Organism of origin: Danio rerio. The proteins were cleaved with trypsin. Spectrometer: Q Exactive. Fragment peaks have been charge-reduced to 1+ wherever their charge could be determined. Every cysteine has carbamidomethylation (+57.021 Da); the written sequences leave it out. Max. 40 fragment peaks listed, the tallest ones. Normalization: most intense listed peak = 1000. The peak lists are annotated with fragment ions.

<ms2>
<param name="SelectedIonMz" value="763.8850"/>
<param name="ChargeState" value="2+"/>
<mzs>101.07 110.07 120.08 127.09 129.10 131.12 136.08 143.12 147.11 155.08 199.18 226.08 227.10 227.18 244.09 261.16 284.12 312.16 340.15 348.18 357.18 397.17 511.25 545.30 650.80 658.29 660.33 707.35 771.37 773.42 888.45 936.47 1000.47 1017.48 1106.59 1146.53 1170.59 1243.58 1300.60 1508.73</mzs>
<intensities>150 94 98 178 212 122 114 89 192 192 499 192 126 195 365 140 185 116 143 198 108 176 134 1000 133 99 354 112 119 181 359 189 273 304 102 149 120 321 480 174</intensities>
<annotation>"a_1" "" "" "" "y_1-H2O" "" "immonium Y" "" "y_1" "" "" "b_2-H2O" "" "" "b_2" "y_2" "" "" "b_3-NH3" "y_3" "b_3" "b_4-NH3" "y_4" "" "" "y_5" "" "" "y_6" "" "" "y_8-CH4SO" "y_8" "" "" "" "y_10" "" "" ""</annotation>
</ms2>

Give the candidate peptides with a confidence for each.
{"QDIGLTQLM[+15.9949]YSNK": "90%"}